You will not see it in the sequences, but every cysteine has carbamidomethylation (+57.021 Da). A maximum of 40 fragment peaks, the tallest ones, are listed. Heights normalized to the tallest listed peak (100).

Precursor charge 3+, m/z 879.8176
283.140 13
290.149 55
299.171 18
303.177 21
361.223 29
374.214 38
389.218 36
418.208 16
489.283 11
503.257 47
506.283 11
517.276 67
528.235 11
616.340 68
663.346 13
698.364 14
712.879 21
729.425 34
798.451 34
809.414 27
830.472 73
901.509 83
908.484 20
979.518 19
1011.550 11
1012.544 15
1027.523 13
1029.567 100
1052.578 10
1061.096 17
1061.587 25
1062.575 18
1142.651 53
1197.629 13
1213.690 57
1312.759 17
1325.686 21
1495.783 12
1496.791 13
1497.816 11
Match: FAAVQPAINN(+0.98)LGQVAIQATLLEAAGR
How sure: 0.65
Competing matches: FAAVQPAIN(+0.98)NLGQVAIQATLLEAAGR - 0.35
The site of the modification is ambiguous.
Taxon: Myxococcus xanthus; Neutral mass: 2636.431 Da
What each peak is, assuming the first: y3 303.18 | y4 374.21 | y5 503.26 | y6 616.34 | y7 729.43 | y8 830.47 | y9 901.51 | y10 1029.57 | y11 1142.65 | y12 1213.69 | y13 1312.76 | b3 290.15 | b4 389.22 | b5 517.28 | b8 798.45 | b10 1027.52 | b12 1197.63 | b13 1325.69 | b15 1495.78 | y10-H2O 1011.55 | y10-H2O²⁺ 506.28 | y21-NH3²⁺ 1052.58 | a4 361.22 | a5 489.28 | internal AVQ 299.17 | b15 iso1 1496.79

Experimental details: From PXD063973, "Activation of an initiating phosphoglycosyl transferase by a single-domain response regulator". Organism: Myxococcus xanthus DK 1622. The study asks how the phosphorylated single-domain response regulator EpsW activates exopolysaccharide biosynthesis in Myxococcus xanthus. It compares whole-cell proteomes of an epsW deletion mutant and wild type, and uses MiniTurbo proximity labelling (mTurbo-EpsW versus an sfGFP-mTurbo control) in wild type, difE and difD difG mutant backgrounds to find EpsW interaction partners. Conditions of this sample: strain: DK1622 background; material: cells. Proteins were cut into peptides with trypsin. The instrument was Orbitrap Exploris 480, and the fragmentation method was HCD.